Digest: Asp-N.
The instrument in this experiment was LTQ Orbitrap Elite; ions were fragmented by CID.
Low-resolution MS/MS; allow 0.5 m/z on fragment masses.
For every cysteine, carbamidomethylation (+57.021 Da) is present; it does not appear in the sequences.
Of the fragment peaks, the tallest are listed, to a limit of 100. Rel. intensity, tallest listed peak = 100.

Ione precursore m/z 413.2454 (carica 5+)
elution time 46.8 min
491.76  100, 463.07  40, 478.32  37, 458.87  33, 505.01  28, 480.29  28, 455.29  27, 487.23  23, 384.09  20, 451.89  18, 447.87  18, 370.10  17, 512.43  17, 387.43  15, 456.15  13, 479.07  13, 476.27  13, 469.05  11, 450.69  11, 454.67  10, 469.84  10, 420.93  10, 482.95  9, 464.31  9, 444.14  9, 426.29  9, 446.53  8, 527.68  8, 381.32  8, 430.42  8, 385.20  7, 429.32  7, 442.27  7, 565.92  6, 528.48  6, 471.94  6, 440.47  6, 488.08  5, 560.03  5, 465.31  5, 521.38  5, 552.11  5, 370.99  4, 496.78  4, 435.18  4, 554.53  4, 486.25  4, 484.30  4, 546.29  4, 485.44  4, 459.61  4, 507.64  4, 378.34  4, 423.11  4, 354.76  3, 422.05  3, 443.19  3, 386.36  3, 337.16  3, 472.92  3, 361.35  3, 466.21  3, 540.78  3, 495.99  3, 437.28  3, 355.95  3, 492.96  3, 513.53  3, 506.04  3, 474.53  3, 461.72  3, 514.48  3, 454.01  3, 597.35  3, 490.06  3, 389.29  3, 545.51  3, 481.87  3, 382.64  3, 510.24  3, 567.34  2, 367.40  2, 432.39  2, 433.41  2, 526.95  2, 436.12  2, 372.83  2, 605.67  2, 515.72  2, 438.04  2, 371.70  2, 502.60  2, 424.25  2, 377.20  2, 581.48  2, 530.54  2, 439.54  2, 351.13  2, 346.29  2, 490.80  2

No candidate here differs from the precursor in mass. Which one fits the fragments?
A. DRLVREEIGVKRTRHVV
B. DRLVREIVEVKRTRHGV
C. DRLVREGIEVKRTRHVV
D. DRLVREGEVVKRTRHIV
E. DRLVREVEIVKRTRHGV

Best fit: D

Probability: 0.99
Ion assignments: 478.32 (b8 2+), 505.01 (y8 2+)